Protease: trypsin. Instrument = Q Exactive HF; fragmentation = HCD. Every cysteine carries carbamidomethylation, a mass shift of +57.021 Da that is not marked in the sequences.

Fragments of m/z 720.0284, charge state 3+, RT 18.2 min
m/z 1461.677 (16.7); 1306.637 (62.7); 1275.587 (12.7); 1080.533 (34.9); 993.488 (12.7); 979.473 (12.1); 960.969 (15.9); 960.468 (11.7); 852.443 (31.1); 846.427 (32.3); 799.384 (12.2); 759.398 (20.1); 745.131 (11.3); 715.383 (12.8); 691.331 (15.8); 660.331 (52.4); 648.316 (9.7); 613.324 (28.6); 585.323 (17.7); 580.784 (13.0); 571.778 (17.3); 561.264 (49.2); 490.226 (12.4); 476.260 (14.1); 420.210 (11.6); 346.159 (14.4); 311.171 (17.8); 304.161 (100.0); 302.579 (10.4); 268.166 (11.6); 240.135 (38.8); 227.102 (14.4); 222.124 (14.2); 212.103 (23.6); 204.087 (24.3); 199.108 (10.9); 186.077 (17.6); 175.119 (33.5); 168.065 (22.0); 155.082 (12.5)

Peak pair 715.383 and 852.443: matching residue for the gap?
gap=137.060; residue=histidine (H); residue mass=137.059

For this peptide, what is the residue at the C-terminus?
R, arginine.

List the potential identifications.
1. [Gln->pyro-Glu]-QKPGIAHHPESFSVVAADER (prob. 0.99)

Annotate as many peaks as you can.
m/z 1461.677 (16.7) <?>; 1306.637 (62.7) <y12>; 1275.587 (12.7) <?>; 1080.533 (34.9) <y10>; 993.488 (12.7) <y9>; 979.473 (12.1) <?>; 960.969 (15.9) <?>; 960.468 (11.7) <?>; 852.443 (31.1) <b8>; 846.427 (32.3) <y8>; 799.384 (12.2) <?>; 759.398 (20.1) <y7>; 745.131 (11.3) <?>; 715.383 (12.8) <b7>; 691.331 (15.8) <b13-H2O++>; 660.331 (52.4) <y6>; 648.316 (9.7) <b12-NH3++>; 613.324 (28.6) <internal PGIAHH>; 585.323 (17.7) <?>; 580.784 (13.0) <?>; 571.778 (17.3) <?>; 561.264 (49.2) <y5>; 490.226 (12.4) <y4>; 476.260 (14.1) <internal PGIAH>; 420.210 (11.6) <?>; 346.159 (14.4) <?>; 311.171 (17.8) <?>; 304.161 (100.0) <y2>; 302.579 (10.4) <?>; 268.166 (11.6) <internal PGI>; 240.135 (38.8) <b2>; 227.102 (14.4) <internal PE>; 222.124 (14.2) <b2-H2O>; 212.103 (23.6) <?>; 204.087 (24.3) <?>; 199.108 (10.9) <internal PE-CO>; 186.077 (17.6) <?>; 175.119 (33.5) <y1>; 168.065 (22.0) <?>; 155.082 (12.5) <internal PG>

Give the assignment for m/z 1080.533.
m/z 1080.533 corresponds to y10, i.e. the last 10 residues (SFSVVAADER), charge 1+.

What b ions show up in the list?
b2, b7 and b8.

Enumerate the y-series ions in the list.
y1, y2, y4, y5, y6, y7, y8, y9, y10 and y12.